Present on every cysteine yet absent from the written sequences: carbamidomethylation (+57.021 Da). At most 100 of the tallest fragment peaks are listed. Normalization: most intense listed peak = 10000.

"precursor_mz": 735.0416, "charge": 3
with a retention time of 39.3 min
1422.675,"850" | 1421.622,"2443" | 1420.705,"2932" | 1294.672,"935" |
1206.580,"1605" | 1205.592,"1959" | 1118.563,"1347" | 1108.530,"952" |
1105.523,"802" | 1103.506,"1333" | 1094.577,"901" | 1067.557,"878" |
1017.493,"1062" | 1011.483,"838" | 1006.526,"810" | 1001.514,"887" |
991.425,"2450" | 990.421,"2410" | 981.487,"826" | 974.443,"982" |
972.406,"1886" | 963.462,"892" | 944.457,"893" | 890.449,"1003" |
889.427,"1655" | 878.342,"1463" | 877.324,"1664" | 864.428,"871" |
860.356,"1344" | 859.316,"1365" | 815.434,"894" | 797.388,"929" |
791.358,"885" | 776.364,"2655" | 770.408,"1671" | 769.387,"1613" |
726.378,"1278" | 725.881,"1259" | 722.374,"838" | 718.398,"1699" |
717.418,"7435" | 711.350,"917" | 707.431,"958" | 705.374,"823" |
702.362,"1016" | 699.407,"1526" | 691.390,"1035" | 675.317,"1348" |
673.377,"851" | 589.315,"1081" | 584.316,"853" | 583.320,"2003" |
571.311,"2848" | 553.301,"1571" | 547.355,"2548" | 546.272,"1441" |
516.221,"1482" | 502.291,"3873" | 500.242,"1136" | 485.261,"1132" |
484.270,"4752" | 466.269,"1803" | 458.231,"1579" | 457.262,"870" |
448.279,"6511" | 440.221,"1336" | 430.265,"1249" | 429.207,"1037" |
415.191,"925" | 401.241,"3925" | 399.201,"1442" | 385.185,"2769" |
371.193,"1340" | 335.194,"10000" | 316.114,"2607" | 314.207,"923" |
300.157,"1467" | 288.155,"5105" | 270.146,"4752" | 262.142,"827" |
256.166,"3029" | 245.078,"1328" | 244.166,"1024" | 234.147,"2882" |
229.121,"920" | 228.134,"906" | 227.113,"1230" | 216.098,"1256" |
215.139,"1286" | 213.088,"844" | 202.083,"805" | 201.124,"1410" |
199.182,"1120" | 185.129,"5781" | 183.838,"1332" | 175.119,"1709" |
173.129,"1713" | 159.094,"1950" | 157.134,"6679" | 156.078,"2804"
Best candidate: ALALDEAVSQSTQITEFHDK
P(correct): 99%
Modified residues: none
Calculated monoisotopic mass: 2202.0804 Da
Precursor mass error: +10.2 ppm
Share of listed intensity explained: 24%
Fragment assignments:
262.142,y(2)+ +DK
399.201,y(3)+ +H
546.272,y(4)+ +F
675.317,y(5)+ +E
776.364,y(6)+ +T
1017.493,y(8)+ +QI
1118.563,y(9)+ +T
1205.592,y(10)+ +S
1420.705,y(12)+ +SQ
185.129,b(2)+ +AL
256.166,b(3)+ +A
484.270,b(5)+ +LD
500.242,y(8)-H2O++
466.269,b(5)-H2O+
981.487,b(10)-NH3+
1067.557,b(11)-H2O+
157.134,a(2)+
300.157,internal ALD
316.114,internal DEA

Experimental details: The sample derives from Homo sapiens. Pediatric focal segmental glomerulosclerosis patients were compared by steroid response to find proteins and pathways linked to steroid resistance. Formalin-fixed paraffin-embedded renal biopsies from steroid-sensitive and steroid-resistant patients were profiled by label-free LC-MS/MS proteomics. Sample conditions: material: kidney biopsy, formalin-fixed paraffin-embedded; clinical group: focal segmental glomerulosclerosis (children). enzyme=trypsin. MS2 spectra: HCD, acquired on Q Exactive HF.